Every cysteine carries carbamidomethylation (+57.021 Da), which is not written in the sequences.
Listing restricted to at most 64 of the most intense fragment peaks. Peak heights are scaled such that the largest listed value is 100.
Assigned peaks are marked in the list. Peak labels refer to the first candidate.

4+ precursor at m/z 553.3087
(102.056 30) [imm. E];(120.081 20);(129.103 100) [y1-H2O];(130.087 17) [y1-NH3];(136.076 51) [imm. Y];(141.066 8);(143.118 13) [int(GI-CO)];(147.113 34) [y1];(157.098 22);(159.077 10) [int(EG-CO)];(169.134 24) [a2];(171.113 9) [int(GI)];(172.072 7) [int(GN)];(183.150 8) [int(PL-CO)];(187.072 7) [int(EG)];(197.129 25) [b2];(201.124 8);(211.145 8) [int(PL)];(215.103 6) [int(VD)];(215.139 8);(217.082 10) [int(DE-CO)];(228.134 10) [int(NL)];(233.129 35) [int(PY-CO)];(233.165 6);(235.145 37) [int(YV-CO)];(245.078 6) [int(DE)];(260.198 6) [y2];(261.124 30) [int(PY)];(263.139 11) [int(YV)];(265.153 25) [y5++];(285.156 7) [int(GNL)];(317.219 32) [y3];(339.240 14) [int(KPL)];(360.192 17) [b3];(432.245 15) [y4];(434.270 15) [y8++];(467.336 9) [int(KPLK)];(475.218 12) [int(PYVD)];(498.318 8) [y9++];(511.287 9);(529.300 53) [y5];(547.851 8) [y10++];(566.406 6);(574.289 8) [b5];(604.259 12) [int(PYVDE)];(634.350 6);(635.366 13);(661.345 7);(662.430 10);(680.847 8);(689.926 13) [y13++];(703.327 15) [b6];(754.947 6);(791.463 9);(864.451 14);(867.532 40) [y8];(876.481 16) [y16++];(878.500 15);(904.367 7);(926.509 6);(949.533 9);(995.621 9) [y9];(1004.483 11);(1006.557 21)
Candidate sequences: {"VPYVDEEGNLVKPLKPN[Deamidated]GIK": "99%"}
Monoisotopic mass: 2209.1994 Da
Precursor mass error: +2.8 ppm
Intensity explained: 78%
Bond coverage: 14 of 19
Source protein: UDP-N-acetylhexosamine pyrophosphorylase-like protein 1 (UAP1L1, Q3KQV9)
Neutral mass: 2209.206 Da
Order not shown by the fragments: V1-P2, G8-L10, P13-K15

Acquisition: The specimen is from Homo sapiens. Recorded for this sample: material: cell line. Enzyme: trypsin. Fragmentation mode: HCD.